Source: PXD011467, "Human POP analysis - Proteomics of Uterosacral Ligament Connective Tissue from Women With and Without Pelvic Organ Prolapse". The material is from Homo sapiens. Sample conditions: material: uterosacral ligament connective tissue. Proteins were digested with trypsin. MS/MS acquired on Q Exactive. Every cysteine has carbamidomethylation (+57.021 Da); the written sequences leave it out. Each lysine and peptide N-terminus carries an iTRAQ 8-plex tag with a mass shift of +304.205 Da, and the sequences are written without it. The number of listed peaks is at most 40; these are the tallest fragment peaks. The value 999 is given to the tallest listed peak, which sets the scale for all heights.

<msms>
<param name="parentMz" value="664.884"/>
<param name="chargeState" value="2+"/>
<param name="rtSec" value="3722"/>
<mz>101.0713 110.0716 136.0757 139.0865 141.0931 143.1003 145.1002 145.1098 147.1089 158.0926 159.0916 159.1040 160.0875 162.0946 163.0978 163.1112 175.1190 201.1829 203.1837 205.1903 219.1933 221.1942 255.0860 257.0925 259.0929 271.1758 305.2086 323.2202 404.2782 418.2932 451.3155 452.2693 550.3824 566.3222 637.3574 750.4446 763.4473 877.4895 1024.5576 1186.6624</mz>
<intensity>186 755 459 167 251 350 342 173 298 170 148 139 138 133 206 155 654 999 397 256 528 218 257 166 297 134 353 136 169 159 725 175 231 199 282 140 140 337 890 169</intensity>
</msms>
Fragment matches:
mz,ion
175.1190,y1 +R
763.4473,y6
877.4895,y7 +N
566.3222,b2 +FN
637.3574,b3 +A
750.4446,b4 +L
158.0926,y1-NH3
271.1758,y2-NH3
101.0713,Q immonium
136.0757,Y immonium
Peptide: FNALQYLR
P(correct): 99%
Modified residues: only the fixed ones
Calculated monoisotopic mass: 1327.7555 Da
Intensity explained: 22%
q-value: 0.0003
From protein: Lumican (LUM, P51884)
Taxon: Homo sapiens
Order not fixed by the main ion series: Q5-L7